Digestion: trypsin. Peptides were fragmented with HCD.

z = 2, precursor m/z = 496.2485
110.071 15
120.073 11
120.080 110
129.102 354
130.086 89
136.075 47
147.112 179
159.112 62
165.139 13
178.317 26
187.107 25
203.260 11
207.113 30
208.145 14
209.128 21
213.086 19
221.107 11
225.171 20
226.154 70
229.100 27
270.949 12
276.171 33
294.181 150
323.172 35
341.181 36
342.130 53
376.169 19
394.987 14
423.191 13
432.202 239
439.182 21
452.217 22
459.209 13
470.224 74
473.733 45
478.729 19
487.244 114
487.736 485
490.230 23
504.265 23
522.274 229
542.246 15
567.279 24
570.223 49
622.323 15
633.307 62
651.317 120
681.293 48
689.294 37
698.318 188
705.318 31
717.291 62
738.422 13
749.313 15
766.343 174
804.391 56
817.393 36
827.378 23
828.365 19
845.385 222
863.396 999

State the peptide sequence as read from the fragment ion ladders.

A precursor at m/z 496.2485 with charge 2+ means a neutral mass of 990.482 Da.

Stepping through the y ions from the C-terminus, beginning from water plus a proton (19.018):
y1 147.112: +128.094 = K
y2 294.181: +147.069 = F
y4 522.274: +228.093 = tentatively D + L/I, or E + V, or M + P, or N + N, order unknown
y5 651.317: +129.043 = E
y6 766.343: +115.026 = D
y7 863.396: +97.053 = P
Step from the final y ion to the whole peptide (MH+): 128.09 = K

b ions read from the N-terminal end; the starting point is a proton (1.007):
b2 226.154: +225.147 = tentatively K + P, order unknown
b3 341.181: +115.027 = D
b4 470.224: +129.043 = E
b5 567.279: +97.055 = P
b6 698.318: +131.039 = M
b7 845.385: +147.067 = F
Between the last b ion and the whole peptide (MH+ - H2O): 128.09 = K

The matching peptide is KPDEPMFK; 990.484 Da is its calculated mass.

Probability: 99%
Fragment annotation:
* 120.080 = imm F
* 129.102 = y1-H2O
* 130.086 = y1-NH3
* 147.112 = y1
* 208.145 = b2-H2O
* 209.128 = b2-NH3
* 213.086 = internal-PD
* 226.154 = b2
* 229.100 = internal-PM
* 276.171 = y2-H2O
* 294.181 = y2
* 323.172 = b3-H2O
* 341.181 = b3
* 342.130 = internal-PDE
* 376.169 = internal-PMF
* 432.202 = y7^2
* 439.182 = internal-PDEP
* 452.217 = b4-H2O
* 470.224 = b4
* 487.244 = precursor-H2O^2
* 487.736 = precursor-NH3^2
* 504.265 = y4-H2O
* 522.274 = y4
* 567.279 = b5
* 570.223 = internal-PDEPM
* 633.307 = y5-H2O
* 651.317 = y5
* 681.293 = b6-NH3
* 698.318 = b6
* 717.291 = internal-PDEPMF
* 749.313 = y6-NH3
* 766.343 = y6
* 817.393 = a7
* 827.378 = b7-H2O
* 828.365 = b7-NH3
* 845.385 = b7
* 863.396 = y7